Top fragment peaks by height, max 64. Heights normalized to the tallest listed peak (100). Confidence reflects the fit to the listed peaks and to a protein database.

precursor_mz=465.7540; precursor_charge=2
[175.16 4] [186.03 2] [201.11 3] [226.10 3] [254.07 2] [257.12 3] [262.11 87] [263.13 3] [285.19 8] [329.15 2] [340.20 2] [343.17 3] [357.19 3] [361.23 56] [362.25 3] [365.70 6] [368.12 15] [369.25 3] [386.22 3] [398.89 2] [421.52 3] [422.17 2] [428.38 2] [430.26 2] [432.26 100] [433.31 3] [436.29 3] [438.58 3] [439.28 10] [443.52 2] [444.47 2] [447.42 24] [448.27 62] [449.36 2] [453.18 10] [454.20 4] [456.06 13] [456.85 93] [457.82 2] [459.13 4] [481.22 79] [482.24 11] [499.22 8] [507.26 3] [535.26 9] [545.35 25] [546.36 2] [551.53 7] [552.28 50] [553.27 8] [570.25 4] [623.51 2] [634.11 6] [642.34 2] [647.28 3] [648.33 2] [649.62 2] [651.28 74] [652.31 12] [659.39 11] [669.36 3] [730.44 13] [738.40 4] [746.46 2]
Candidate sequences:
* EAANLAVSR, 99%
Formula: C38H67N13O14
Intensity explained: 72%
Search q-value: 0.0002
Taxon: Clostridioides difficile
Order taken from the database: E1-A2
Explained peaks: 175.16 y1 | 262.11 y2 | 361.23 y3 | 432.26 y4 | 545.35 y5 | 659.39 y6 | 730.44 y7 | 201.11 b2 | 386.22 b4 | 499.22 b5 | 570.25 b6 | 669.36 b7 | 343.17 y3-18 | 642.34 y6-17 | 368.12 b4-18 | 481.22 b5-18 | 552.28 b6-18 | 651.28 b7-18 | 738.40 b8-18 | 456.85 parent-18^2 | 362.25 y3 iso1 | 433.31 y4 iso1 | 546.36 y5 iso1

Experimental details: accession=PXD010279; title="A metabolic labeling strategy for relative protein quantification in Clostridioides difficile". Sample organism: Clostridioides difficile 630. The sample: strain: 630Δerm; material: cells; extract: cytosolic protein fraction; medium: brain heart infusion (BHI) complex medium; time: late exponential phase; internal standard: 15N-labelled cells grown on 15N-CDCM. Proteolysis: trypsin. Data were collected with CID fragmentation on LTQ Orbitrap Velos. Low-resolution MS/MS; allow 0.5 m/z on fragment masses.